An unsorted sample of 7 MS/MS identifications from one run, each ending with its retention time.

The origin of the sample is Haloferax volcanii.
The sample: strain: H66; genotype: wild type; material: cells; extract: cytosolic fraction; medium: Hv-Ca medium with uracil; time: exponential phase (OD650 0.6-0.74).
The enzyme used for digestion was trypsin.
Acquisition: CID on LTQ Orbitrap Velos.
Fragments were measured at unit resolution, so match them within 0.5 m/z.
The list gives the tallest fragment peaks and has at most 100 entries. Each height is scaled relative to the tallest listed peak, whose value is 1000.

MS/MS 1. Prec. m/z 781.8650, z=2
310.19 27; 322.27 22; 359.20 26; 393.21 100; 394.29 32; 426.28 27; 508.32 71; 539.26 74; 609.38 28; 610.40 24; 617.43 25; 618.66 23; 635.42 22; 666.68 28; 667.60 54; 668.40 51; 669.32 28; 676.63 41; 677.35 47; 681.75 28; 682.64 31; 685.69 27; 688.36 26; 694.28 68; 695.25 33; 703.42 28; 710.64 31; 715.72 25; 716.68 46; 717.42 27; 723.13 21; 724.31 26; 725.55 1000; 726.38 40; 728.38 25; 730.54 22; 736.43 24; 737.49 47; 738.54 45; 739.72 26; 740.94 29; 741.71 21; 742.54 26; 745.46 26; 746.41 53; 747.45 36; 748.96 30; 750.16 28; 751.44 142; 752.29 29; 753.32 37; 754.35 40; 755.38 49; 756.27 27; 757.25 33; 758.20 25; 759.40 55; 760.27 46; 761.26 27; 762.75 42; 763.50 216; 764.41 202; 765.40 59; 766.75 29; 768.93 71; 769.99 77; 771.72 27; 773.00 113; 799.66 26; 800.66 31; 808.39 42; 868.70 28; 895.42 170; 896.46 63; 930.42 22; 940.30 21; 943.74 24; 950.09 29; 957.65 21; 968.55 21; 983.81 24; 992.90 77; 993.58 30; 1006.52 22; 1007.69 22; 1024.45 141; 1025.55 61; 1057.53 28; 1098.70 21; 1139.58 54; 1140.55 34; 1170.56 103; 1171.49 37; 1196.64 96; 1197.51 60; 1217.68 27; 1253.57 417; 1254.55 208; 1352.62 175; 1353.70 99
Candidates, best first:
1. LPVGGDESNWDAFR (99%)
Peak assignments: b3 at 310.19, y2 at 322.27, y3 at 393.21, y3 isotope at 394.29, y4 at 508.32, b6 at 539.26, y5 at 694.28, y5 isotope at 695.25, y13^2+ at 725.55, b8 at 755.38, b8 isotope at 756.27, precursor-H2O^2+ at 773.00, y6 at 808.39, y7 at 895.42, y7 isotope at 896.46, y8-H2O at 1006.52, y8 at 1024.45, y8 isotope at 1025.55, y9 at 1139.58, y9 isotope at 1140.55, b11 at 1170.56, b11 isotope at 1171.49, y10 at 1196.64, y10 isotope at 1197.51, y11 at 1253.57, y11 isotope at 1254.55, y12 at 1352.62, y12 isotope at 1353.70
Elution time: 58.4 minutes

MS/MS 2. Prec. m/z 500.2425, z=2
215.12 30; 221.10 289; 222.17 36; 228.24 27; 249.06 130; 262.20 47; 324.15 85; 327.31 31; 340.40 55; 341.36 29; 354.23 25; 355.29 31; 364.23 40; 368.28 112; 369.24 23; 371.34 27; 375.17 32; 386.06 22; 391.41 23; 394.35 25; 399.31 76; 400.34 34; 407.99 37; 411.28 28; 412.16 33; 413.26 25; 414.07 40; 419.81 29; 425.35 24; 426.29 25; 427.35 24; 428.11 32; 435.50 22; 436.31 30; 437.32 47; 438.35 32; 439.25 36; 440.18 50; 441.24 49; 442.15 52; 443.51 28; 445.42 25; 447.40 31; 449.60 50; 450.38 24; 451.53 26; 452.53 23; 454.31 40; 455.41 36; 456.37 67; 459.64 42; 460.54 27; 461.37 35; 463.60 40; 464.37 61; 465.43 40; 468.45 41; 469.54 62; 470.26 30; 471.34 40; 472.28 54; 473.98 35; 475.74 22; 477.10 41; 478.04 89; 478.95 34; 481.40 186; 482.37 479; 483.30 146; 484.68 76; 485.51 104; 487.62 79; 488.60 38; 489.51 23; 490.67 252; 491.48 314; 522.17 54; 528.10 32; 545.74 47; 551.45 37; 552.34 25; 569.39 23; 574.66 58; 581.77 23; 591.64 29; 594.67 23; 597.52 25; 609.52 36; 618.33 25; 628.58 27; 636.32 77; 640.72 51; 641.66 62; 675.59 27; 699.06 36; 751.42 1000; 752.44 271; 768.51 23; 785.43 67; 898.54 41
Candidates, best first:
1. TFDNFLDK (99%)
Peak assignments: a2 at 221.10, b2 at 249.06, y2 at 262.20, y3 at 375.17, b4 at 478.04, b4 isotope at 478.95, precursor-H2O^2+ at 491.48, y5 at 636.32, y6 at 751.42, y6 isotope at 752.44
Elution time: 51.5 minutes

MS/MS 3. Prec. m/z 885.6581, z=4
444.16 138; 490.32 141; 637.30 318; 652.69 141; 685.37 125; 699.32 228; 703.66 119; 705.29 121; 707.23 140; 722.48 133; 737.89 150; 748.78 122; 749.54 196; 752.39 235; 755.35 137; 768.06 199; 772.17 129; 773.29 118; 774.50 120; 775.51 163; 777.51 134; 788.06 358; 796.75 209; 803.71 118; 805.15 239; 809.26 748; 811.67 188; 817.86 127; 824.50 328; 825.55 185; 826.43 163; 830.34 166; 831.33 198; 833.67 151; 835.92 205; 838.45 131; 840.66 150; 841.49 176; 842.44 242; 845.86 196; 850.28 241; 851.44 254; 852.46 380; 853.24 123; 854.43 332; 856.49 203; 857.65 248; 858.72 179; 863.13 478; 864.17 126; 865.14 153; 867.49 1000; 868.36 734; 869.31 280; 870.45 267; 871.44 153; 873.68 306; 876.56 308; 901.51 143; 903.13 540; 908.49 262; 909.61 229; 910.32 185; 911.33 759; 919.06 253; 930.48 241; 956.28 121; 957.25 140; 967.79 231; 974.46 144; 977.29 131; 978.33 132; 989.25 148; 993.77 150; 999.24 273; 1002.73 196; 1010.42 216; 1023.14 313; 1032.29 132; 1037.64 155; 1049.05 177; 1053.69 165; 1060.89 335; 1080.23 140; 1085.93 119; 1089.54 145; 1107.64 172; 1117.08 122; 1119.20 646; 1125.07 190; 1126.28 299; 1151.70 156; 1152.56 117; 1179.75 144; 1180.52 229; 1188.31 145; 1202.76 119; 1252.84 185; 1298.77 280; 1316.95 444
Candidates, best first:
1. DGLGGASFASEDLAEDAETEDRPAVQVGDPYTEK (90%)
Peak assignments: y5 at 637.30, b8 at 705.29, y6 at 752.39, y14^2+ at 788.06, y7 at 809.26, y15^2+ at 852.46, b10 at 863.13, b10 isotope at 864.17, y16^2+ at 903.13, y8 at 908.49, b19^2+ at 919.06, y19^2+ at 1060.89, b22^2+ at 1119.20, y20^2+ at 1125.07, b25^2+ at 1252.84, b26^2+ at 1316.95
Elution time: 63.8 minutes

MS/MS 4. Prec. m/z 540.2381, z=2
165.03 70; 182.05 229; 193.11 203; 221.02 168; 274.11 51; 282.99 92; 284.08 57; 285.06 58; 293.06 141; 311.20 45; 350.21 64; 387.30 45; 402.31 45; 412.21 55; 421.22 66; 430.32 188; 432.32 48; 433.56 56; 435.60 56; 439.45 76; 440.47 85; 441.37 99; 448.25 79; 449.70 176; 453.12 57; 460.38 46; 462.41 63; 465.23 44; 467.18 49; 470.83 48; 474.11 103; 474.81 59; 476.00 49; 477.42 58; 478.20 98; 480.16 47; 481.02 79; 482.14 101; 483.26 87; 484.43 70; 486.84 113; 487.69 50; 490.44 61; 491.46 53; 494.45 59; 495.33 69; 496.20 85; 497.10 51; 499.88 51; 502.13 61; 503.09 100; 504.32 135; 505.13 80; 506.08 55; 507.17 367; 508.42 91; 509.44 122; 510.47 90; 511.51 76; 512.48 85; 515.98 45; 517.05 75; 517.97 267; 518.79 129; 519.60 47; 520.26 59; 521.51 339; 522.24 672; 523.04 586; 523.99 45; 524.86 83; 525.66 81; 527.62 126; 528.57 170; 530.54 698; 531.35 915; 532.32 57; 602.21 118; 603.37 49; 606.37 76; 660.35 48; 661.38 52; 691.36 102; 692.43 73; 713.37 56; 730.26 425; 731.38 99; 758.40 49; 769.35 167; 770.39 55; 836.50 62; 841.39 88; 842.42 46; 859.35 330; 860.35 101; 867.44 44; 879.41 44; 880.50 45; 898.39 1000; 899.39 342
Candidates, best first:
1. GYEQKYEY (99%)
Peak assignments: y1 at 182.05, a2 at 193.11, b2 at 221.02, y2-H2O at 293.06, y2 at 311.20, b3 at 350.21, y6^2+ at 430.32, b7^2+ at 449.70, y3 at 474.11, b4 at 478.20, precursor-H2O^2+ at 531.35, y4 at 602.21, y4 isotope at 603.37, b5 at 606.37, y5 at 730.26, y5 isotope at 731.38, b6 at 769.35, b6 isotope at 770.39, y6-H2O at 841.39, y6 at 859.35, y6 isotope at 860.35, b7 at 898.39, b7 isotope at 899.39
Elution time: 29.1 minutes

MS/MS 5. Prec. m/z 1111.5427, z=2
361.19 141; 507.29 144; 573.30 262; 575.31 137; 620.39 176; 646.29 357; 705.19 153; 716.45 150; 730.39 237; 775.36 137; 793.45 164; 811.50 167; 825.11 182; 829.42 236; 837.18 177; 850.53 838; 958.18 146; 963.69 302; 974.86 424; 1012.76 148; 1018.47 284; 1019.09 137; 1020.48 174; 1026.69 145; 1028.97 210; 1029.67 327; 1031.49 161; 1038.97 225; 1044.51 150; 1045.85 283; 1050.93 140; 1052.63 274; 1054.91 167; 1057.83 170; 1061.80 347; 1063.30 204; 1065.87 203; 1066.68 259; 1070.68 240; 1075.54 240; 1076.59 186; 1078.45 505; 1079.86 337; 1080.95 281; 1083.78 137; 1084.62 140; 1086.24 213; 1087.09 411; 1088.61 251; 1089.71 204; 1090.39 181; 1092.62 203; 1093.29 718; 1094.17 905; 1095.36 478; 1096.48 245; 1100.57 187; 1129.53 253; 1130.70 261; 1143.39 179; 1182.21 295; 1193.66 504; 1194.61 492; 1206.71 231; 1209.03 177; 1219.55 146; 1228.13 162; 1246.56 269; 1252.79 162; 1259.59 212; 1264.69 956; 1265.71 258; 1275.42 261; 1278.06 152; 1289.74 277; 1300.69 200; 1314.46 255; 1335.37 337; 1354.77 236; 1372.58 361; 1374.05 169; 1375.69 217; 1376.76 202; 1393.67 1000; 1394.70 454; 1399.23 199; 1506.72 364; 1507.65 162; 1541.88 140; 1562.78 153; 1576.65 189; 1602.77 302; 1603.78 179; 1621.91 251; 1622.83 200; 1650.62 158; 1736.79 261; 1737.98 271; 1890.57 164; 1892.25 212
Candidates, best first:
1. VVSSLDDIEADDLGFAGSVGQK (99%)
Peak assignments: a6 at 573.30, y6 at 575.31, y7 at 646.29, b7 at 716.45, y8-H2O at 775.36, y8 at 793.45, b8-H2O or y16^2+ at 811.50, b8 at 829.42, y9 at 850.53, y10 at 963.69, y20^2+ at 1012.76, b10 at 1029.67, y11 at 1078.45, y12 at 1193.66, b12 at 1259.59, y13 at 1264.69, y13 isotope at 1265.71, b13-H2O at 1354.77, b13 at 1372.58, y14-H2O at 1375.69, y14-H2O isotope at 1376.76, y14 at 1393.67, y14 isotope at 1394.70, y15 at 1506.72, y15 isotope at 1507.65, b15 at 1576.65, y16 at 1621.91, y16 isotope at 1622.83, y17 at 1736.79, y17 isotope at 1737.98
Elution time: 72.1 minutes

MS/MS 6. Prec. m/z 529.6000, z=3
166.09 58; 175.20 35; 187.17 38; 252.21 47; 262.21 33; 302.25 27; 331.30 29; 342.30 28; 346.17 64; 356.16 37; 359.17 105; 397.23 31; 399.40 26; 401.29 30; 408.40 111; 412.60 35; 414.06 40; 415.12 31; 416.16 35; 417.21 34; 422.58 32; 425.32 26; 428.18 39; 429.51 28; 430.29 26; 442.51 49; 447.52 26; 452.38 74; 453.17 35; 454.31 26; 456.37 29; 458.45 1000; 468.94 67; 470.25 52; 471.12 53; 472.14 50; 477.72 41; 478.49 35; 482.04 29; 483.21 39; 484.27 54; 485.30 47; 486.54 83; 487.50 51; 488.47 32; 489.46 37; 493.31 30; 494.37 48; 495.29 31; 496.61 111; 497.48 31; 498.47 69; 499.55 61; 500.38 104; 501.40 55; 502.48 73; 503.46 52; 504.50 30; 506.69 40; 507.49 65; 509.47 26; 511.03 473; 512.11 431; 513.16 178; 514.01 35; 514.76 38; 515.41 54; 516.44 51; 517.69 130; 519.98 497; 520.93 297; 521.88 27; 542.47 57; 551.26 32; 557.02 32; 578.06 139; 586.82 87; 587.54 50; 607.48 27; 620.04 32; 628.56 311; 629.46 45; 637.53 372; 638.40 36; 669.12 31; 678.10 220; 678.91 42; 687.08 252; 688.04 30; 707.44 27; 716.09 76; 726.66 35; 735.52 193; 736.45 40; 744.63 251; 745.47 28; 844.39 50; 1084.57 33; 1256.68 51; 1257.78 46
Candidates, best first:
1. VDVTAERPSEGDRR (99%)
Peak assignments: y1 at 175.20, a2 at 187.17, y2 at 331.30, b4-H2O at 397.23, y12^3+ at 458.45, y8^2+ or b5 at 486.54, y13^3+ at 496.61, y10-H2O^2+ at 578.06, y10^2+ at 586.82, b12^2+ or y11-H2O^2+ at 628.56, y11^2+ at 637.53, y12-H2O^2+ at 678.10, y12^2+ at 687.08, y13-H2O^2+ at 735.52, y13^2+ at 744.63, b10 at 1084.57
Elution time: 20.1 minutes

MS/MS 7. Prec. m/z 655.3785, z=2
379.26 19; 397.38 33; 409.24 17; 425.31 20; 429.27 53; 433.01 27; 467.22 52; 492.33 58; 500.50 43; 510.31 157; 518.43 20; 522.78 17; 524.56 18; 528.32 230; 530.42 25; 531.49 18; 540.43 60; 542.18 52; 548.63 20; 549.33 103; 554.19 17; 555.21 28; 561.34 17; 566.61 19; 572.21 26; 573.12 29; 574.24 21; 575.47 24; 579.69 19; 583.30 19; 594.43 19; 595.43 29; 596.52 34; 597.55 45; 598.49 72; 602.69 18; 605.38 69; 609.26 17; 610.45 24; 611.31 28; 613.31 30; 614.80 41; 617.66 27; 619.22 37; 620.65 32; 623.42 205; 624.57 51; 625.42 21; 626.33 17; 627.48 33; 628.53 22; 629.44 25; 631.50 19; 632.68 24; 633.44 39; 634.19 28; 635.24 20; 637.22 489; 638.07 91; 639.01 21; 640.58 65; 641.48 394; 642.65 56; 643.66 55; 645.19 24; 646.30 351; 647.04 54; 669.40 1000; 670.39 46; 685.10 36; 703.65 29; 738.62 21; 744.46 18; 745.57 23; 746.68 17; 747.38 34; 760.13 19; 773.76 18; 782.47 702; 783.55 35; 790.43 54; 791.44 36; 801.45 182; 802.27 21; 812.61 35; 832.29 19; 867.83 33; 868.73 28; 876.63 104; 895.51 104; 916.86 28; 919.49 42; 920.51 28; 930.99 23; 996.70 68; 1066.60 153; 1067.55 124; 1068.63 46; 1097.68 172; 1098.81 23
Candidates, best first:
1. LVTTLIPFSYR (99%)
Peak assignments: b4-H2O at 397.38, y3 at 425.31, b5-H2O at 510.31, b5 at 528.32, y9^2+ at 549.33, b6-H2O at 623.42, b6-H2O isotope at 624.57, b6 at 641.48, b6 isotope at 642.65, precursor-H2O^2+ at 646.30, y5 at 669.40, y5 isotope at 670.39, b7 at 738.62, y6 at 782.47, y6 isotope at 783.55, y7 at 895.51, y8 at 996.70, y9 at 1097.68, y9 isotope at 1098.81
Elution time: 66.3 minutes